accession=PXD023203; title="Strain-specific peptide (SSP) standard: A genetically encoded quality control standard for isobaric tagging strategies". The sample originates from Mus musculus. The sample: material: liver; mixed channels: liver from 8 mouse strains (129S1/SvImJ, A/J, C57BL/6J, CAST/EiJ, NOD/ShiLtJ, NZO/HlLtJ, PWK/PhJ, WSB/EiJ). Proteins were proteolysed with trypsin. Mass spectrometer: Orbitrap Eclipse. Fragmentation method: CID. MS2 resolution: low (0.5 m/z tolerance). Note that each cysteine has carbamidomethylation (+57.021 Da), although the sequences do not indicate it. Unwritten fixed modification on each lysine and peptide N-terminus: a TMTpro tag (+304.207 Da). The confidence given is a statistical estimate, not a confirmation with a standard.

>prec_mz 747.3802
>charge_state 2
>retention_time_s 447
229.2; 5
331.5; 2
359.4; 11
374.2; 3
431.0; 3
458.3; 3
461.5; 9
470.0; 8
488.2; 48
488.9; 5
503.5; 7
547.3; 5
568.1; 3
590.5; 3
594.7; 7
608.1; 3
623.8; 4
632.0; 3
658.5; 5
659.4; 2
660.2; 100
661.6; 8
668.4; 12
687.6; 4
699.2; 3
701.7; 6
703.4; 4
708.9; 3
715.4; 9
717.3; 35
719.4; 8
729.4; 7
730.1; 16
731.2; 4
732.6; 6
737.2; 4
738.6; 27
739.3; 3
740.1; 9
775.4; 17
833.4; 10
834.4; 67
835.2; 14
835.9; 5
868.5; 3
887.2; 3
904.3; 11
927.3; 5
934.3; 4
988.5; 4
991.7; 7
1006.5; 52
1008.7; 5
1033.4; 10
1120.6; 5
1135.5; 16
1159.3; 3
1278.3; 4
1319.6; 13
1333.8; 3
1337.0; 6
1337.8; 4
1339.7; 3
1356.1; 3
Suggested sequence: REEDGDELAR - very high, 99%
Mods: only the fixed ones; Elemental formula: C54[13C]7H101N17[15N]2O24; Monoisotopic mass: 1492.7442 Da; Bond coverage: 7 of 9; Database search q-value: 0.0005; Taxon: Mus musculus; Precursor neutral mass: 1492.746 Da; Order taken from the database: G5-D6, L8-A9
What each peak is:
229.2: y2-NH3
488.2: y4
590.5: b2
660.2: y6
719.4: b3
738.6: p-H2O++
775.4: y7
834.4: b4
835.2: b4 M+1
904.3: y8
988.5: b6-H2O
1006.5: b6
1033.4: y9
1135.5: b7
1319.6: b9